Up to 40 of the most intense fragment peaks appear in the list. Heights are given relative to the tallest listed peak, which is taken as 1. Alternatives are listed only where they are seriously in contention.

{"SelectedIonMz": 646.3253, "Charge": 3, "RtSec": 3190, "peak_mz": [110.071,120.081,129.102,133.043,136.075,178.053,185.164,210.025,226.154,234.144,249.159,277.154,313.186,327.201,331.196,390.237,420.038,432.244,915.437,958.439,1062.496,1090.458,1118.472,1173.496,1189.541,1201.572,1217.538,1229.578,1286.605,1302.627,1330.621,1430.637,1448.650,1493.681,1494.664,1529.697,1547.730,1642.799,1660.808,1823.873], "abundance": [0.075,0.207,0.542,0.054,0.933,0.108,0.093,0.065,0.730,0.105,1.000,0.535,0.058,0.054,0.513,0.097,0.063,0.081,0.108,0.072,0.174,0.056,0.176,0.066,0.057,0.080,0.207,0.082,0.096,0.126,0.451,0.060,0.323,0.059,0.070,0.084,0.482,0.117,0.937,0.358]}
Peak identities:
| m/z | ion |
|---|---|
| 234.144 | y2 |
| 331.196 | y3 |
| 432.244 | y4 |
| 1448.650 | y12 |
| 1547.730 | y13 |
| 1660.808 | y14 |
| 1823.873 | y15 |
| 277.154 | b2 |
| 390.237 | b3 |
| 313.186 | y3-H2O |
| 1430.637 | y12-H2O |
| 1642.799 | y14-H2O |
| 249.159 | a2 |
| 226.154 | internal PK |
| 327.201 | internal TPK |
| 120.081 | F immonium |
| 133.043 | C(cam) immonium |
| 136.075 | Y immonium |
Possible identities:
  LYLVC(cam)GERGFFYTPKS 90%
Mods: carbamidomethylation on C5; Intensity explained: 70%; Cleavages seen: 7 of 15; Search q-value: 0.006; From protein: Insulin-1 (Ins1, P01325); Location: 39-54; Neutral mass: 1935.954 Da

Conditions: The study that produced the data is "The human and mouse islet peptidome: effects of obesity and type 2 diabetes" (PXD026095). The study covers Homo sapiens and Mus musculus. No protease step here; the peptides were measured undigested. Recorded on Q Exactive.